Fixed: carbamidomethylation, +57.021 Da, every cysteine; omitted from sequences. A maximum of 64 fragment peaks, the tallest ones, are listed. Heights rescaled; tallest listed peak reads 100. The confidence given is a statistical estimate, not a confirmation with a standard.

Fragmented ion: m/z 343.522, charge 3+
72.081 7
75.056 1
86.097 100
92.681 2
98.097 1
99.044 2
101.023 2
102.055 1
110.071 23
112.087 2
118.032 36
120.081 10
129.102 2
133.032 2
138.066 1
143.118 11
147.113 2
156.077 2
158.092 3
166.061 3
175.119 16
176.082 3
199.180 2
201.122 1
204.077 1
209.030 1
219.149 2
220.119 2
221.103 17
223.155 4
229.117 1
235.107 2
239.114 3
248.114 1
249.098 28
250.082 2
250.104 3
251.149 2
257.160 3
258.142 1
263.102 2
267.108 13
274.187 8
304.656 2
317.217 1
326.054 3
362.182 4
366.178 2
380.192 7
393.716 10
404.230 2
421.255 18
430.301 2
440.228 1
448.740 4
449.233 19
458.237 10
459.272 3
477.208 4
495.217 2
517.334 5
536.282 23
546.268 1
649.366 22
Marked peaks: {"72.08": "imm(V)", "86.10": "imm(L/I)", "110.07": "imm(H)", "112.09": "imm(R-NH3)", "120.08": "imm(F)", "158.09": "y1-NH3", "175.12": "y1", "201.12": "internal ID-CO", "223.16": "internal HI-CO", "229.12": "internal ID", "235.11": "internal DF-CO", "239.11": "internal Q(deam)H-CO", "251.15": "internal HI", "257.16": "y2-NH3", "263.10": "internal DF", "267.11": "internal Q(deam)H", "274.19": "y2", "304.66": "b5^2", "362.18": "b3-H2O", "366.18": "internal HID", "380.19": "b3", "393.72": "y6^2", "404.23": "y3-NH3", "421.26": "y3", "449.23": "y7-H2O^2", "458.24": "y7^2", "495.22": "internal Q(deam)HID", "536.28": "y4", "649.37": "y5"}
Top candidate: LQ(deam)HIDFVR (0.99)
Modifications: deamidation on Q2; Cleavages seen: 7 of 7; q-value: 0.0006; Neutral mass: 1027.544 Da; Stretches of unproven order: none

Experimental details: Sample details: method: data-dependent acquisition. Protein cleavage by trypsin. Peptides were fragmented with HCD.